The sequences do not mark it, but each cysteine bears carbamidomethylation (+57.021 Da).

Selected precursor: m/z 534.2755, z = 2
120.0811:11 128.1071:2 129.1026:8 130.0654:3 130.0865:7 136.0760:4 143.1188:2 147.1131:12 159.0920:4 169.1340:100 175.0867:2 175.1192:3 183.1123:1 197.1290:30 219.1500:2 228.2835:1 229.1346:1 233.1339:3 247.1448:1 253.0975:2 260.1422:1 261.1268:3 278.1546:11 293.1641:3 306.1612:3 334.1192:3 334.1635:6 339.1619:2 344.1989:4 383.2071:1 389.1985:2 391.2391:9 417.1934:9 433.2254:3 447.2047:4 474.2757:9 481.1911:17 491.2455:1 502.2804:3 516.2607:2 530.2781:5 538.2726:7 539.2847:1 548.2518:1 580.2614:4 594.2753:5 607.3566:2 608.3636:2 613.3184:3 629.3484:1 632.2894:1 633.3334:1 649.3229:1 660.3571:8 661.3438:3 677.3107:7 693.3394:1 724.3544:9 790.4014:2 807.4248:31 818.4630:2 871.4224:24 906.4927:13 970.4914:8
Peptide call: PVFWM[Oxidation]IMK (very strong)
PTMs: oxidation on M5
Precursor mass error: +1.9 ppm
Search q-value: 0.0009
Measured neutral mass: 1066.536 Da
What each peak is:
ion	m/z
Imm-F	120.0811
y1-H2O	129.1026
y1-NH3	130.0865
y1	147.1131
Imm-W	159.0920
a2	169.1340
b2	197.1290
internal VF-CO	219.1500
internal VF	247.1448
y2-H2O	260.1422
y2-NH3	261.1268
y2	278.1546
b3	344.1989
y3	391.2391
internal VFW	433.2254
internal WM[Oxidation]I	447.2047
y4-CH4SO	474.2757
internal FWM[Oxidation]	481.1911
a4	502.2804
b4	530.2781
y4	538.2726
internal VFWM[Oxidation]	580.2614
internal FWM[Oxidation]I	594.2753
b5-CH4SO	613.3184
a5	649.3229
y5-CH4SO	660.3571
b5	677.3107
y5	724.3544
b6	790.4014
y6-CH4SO	807.4248
y6	871.4224
y7-CH4SO	906.4927
y7	970.4914

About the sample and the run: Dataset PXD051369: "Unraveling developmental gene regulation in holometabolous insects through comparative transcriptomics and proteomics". The material is from Bombyx mori. Recorded for this sample: material: whole animal; time: pupa, day 3 post-pupation; stage: pupa. Protease for the digest: trypsin. MS instrument: Orbitrap Exploris 480 | fragmentation: HCD.